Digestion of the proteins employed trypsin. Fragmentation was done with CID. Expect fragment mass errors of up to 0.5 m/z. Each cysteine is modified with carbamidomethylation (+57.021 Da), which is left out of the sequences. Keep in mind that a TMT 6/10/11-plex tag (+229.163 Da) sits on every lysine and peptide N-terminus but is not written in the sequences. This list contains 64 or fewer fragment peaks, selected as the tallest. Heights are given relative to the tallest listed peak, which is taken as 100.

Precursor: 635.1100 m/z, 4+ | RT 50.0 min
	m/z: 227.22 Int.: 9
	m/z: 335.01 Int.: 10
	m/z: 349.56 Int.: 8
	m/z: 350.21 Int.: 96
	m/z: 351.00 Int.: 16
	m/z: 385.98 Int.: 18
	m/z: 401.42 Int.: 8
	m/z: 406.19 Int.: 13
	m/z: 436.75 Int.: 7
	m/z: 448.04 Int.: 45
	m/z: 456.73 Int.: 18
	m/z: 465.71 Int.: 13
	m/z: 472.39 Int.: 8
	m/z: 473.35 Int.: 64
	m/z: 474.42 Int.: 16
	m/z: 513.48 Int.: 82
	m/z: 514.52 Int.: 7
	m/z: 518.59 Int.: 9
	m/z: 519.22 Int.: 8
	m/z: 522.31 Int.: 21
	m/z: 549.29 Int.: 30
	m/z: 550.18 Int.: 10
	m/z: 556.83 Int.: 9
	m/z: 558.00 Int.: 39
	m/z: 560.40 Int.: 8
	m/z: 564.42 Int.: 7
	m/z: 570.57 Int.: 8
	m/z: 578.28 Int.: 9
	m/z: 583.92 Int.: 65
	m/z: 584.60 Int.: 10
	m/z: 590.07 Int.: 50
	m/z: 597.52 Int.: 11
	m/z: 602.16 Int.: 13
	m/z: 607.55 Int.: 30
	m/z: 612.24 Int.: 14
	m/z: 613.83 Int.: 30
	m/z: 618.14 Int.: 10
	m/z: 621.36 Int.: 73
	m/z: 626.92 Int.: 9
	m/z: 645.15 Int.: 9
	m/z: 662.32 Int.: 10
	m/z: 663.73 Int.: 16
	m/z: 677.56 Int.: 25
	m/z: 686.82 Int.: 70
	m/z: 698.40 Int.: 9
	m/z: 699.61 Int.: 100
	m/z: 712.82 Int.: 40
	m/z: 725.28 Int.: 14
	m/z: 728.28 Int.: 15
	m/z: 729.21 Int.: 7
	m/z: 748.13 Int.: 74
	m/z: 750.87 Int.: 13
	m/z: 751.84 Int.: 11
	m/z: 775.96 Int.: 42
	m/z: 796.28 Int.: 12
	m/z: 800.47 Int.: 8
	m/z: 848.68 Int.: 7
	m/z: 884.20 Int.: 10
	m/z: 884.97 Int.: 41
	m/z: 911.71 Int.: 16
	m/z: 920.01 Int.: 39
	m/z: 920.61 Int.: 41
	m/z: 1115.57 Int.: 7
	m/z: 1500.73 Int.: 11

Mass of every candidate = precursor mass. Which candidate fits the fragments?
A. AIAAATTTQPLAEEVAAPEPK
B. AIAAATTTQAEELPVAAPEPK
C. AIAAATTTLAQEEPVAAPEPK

It's C: AIAAATTTLAQEEPVAAPEPK.

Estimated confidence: almost certain, 99%
Peaks accounted for: y4++ 350.21, y5++ 385.98, y2+ 473.35, y2+ 13C 474.42, y8++ 519.22, b10++ 558.00, y9++ 583.92, y3+ 602.16, b12-H2O++ 677.56, b12++ 686.82, y4+ 699.61, y11++ 712.82, b6+ 728.28, b6+ 13C 729.21, y12++ 748.13, b13++ 750.87, b16++ 884.97, b17++ 920.01, b13+ 1500.73